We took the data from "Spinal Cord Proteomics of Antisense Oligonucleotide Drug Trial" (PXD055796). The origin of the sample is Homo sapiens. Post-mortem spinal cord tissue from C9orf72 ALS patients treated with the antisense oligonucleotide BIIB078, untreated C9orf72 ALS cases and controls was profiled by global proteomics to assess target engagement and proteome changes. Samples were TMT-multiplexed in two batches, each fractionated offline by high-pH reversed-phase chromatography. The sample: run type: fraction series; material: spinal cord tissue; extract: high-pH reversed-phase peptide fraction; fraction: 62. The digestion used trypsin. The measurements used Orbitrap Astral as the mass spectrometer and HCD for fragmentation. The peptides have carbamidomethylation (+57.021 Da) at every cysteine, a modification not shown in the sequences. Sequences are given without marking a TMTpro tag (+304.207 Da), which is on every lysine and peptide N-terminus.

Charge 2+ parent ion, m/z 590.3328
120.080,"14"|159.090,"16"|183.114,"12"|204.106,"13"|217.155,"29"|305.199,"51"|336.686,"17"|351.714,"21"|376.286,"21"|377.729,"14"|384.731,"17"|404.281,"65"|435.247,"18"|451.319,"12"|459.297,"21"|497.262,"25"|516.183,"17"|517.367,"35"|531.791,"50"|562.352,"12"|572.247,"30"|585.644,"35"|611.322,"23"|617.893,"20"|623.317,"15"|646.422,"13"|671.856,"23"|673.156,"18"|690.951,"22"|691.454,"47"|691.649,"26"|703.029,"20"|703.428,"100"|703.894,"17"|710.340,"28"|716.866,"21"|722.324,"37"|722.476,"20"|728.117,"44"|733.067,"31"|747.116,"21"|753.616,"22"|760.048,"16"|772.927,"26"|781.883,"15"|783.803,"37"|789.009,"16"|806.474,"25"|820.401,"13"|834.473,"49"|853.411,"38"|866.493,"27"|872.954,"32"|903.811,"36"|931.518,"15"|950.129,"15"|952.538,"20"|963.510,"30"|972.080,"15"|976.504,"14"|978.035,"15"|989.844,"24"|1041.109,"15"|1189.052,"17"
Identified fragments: y2 +VV (217.155), b1 +V (404.281), b2 +L (517.367), b3 +E (646.422), b4 +G (703.428), b5 +M (834.473), b6 +E (963.510), a1 (376.286), a5 (806.474)
Proposed sequence: VLEGMEVV (98%)
Precursor error: -2.6 ppm | Share of listed intensity explained: 23% | Cleavages seen: 6 of 7 | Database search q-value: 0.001 | From protein: Peptidyl-prolyl cis-trans isomerase B (PPIB, P23284) | Location: 172-179 | Taxon: Homo sapiens | Peptide ends: one end was not made by the enzyme | Order not fixed by the main ion series: none